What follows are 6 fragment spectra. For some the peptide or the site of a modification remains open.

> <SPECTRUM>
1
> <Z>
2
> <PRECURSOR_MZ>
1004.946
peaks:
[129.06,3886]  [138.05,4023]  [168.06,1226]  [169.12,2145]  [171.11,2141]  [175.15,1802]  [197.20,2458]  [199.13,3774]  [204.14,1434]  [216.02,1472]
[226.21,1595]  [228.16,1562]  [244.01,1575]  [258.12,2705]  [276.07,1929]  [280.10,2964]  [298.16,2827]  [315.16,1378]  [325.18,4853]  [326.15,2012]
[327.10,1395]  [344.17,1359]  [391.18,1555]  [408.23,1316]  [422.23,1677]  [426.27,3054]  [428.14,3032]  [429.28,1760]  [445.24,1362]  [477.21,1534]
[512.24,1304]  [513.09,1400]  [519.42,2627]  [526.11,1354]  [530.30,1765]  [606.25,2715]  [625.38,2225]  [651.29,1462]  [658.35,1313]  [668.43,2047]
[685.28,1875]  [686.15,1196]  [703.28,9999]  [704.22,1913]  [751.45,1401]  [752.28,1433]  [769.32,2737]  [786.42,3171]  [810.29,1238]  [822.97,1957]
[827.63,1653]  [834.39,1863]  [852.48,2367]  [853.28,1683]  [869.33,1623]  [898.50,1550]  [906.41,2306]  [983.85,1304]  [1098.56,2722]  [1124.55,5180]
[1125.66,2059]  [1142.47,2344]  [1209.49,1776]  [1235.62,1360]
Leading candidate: TPVQSQQPSATT(ph)PSGADEK
Match probability: 0.80
Next best: TPVQSQQPSAT(ph)TPSGADEK (0.10); TPVQSQQPS(ph)ATTPSGADEK (0.10)
Same sequence; the site is what is uncertain.
Source protein: 26S proteasome non-ATPase regulatory subunit 2 (Psmd2, Q8VDM4); Location: 9-27
Peak annotations for the leading candidate:
129.06: y1-H2O
171.11: a2
199.13: b2
258.12: y2-H2O
276.07: y2
280.10: b3-H2O
298.16: b3
391.18: y3
408.23: b4-H2O
426.27: b4
445.24: y4-NH3
606.25: y6
685.28: y7-H2O or y13++
703.28: y7
704.22: y7 M+1
751.45: b7-H2O
752.28: b7-NH3
769.32: b7
786.42: y8-H3PO4
1142.47: y12-H3PO4

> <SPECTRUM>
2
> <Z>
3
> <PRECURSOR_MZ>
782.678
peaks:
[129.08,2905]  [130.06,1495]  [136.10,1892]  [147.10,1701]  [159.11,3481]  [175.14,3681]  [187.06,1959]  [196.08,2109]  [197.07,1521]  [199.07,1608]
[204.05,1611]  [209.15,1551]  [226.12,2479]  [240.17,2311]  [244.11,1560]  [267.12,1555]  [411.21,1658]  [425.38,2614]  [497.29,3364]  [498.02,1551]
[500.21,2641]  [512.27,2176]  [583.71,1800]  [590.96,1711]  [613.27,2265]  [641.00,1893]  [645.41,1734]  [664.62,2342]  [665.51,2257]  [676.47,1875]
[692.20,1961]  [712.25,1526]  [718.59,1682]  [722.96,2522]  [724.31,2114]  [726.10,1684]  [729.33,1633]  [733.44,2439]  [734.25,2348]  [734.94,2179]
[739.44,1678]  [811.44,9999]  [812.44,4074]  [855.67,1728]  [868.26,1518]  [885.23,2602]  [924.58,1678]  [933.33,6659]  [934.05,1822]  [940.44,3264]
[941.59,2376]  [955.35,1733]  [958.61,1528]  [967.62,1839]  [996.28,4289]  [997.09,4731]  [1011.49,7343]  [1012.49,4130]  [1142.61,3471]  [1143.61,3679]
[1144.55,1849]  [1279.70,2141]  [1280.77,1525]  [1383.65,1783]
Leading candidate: ASVGS(ph)PGGSSEAHMAEPTLSTHR
Match probability: 0.90
Modifications: phosphorylation on S5; Source protein: Signal-induced proliferation-associated 1-like protein 3 (Sipa1l3, G3X9J0); Location: 440-462; Stretches of unproven order: A1-S2, V3-S5, P6-E11, P17-T18, S20-H22
Peak annotations:
159.11: b2
175.14: y1
240.17: b3-H2O
500.21: y4
613.27: y5
811.44: y7
812.44: y7 M+1
933.33: y18++
940.44: y8
941.59: y8 M+1
958.61: b20-H2O++
967.62: b20++ or y19-H3PO4++
996.28: b11
1011.49: y9
1012.49: y9 M+1
1142.61: y10
1279.70: y11
1280.77: y11 M+1

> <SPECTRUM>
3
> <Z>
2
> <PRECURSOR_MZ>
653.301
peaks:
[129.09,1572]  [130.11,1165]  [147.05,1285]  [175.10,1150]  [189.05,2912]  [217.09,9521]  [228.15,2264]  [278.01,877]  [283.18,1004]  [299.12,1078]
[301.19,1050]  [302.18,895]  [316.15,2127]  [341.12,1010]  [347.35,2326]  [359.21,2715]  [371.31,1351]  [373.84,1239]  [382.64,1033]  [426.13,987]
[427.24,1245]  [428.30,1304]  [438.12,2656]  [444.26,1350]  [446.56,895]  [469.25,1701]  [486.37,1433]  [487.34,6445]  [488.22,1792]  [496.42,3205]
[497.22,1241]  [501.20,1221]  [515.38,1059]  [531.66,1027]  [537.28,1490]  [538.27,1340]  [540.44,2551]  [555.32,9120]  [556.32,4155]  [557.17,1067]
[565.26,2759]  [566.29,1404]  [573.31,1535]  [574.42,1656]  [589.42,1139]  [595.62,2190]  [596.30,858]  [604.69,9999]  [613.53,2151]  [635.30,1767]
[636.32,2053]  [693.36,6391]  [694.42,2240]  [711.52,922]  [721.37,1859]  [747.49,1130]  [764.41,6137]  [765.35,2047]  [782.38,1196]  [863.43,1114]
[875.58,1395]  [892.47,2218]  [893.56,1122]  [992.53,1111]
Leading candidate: SEVQAHS(ph)PSRK
Match probability: 0.98
Modifications: phosphorylation on S7; Source protein: Microtubule-associated protein 2 (Map2, P20357); Location: 1479-1489; Stretches of unproven order: S1-E2, H6-S7, P8-R10
Peak annotations:
129.09: y1-H2O
147.05: y1
189.05: a2
217.09: b2
316.15: b3
426.13: b4-H2O
427.24: b4-NH3
444.26: b4
469.25: y4-H2O
487.34: y4
488.22: y4 M+1
515.38: b5
604.69: prec-H3PO4++
635.30: b6-NH3
636.32: y5-H2O
693.36: y6-H3PO4
694.42: y6-H3PO4 M+1
721.37: b7-H3PO4
764.41: y7-H3PO4
765.35: y7-H3PO4 M+1
892.47: y8-H3PO4
893.56: y8-H3PO4 M+1

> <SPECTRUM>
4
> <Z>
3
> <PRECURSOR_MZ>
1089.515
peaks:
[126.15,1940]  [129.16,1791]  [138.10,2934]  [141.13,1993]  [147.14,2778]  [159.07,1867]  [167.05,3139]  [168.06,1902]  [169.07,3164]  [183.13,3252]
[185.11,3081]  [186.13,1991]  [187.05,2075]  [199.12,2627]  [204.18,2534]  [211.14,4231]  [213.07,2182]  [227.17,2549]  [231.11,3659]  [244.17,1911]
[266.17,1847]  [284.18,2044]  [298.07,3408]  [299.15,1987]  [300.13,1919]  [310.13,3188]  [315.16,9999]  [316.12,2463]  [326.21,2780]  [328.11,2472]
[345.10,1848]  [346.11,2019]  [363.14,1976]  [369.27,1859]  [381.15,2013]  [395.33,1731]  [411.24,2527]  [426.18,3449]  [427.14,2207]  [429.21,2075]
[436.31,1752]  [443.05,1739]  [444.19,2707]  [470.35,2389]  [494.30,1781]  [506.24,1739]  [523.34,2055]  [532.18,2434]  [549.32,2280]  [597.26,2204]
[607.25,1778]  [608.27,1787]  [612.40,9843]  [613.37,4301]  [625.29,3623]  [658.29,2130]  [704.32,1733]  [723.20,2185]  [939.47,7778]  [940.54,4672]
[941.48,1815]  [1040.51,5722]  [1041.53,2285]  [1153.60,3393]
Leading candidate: no peptide assigned

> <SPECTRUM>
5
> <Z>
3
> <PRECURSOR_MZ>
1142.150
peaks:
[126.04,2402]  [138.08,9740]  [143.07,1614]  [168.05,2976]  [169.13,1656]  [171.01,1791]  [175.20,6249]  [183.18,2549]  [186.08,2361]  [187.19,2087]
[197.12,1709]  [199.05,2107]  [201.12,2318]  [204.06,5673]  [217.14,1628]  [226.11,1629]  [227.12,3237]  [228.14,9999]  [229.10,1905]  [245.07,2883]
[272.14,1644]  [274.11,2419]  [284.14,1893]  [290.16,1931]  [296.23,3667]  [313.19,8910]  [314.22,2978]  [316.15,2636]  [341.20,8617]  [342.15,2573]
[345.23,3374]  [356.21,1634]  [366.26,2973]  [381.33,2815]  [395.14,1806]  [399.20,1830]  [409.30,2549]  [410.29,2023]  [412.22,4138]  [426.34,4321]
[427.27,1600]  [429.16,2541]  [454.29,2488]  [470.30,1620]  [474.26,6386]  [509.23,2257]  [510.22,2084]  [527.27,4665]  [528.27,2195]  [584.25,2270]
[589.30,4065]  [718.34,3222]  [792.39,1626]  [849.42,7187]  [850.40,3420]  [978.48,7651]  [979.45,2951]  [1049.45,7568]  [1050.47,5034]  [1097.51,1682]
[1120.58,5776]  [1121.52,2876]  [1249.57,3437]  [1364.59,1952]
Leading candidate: unassigned

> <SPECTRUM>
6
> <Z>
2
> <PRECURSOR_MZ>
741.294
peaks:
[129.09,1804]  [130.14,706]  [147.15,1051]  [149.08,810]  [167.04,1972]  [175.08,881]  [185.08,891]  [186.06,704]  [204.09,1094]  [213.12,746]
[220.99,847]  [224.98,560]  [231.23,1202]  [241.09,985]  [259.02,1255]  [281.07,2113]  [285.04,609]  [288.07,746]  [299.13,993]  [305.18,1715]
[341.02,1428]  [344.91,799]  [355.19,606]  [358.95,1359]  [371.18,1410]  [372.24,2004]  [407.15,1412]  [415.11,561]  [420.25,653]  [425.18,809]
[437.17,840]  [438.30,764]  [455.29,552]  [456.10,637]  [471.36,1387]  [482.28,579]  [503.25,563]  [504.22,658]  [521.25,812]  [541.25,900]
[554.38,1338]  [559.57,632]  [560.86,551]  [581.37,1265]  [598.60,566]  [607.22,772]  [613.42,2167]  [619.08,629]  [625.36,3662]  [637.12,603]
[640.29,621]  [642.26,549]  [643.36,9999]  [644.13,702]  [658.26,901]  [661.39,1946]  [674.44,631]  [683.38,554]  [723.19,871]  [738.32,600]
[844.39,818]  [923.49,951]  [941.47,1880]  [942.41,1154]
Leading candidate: EETT(ph)PGEHTDTGK
Match probability: 0.85
Next best: EET(ph)TPGEHTDTGK (0.15)
Same sequence; the site is what is uncertain.
Modifications: phosphorylation on T4; Source protein: CapZ-interacting protein (Rcsd1, Q3UZA1); Location: 300-312; Stretches of unproven order: T3-T4, G6-E7
Peak annotations for the leading candidate:
129.09: y1-H2O
147.15: y1
204.09: y2
231.23: a2
241.09: b2-H2O
259.02: b2
288.07: y3-NH3
305.18: y3
420.25: y4
471.36: y9++
503.25: y5-H2O
504.22: y5-NH3
521.25: y5
541.25: b4
640.29: y6-H2O
658.26: y6
844.39: y8
941.47: y9
942.41: y9 M+1

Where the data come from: The sample was sourced from Mus musculus. These spectra were measured on Orbitrap Fusion Lumos. Fragment m/z values are accurate only to about 0.5.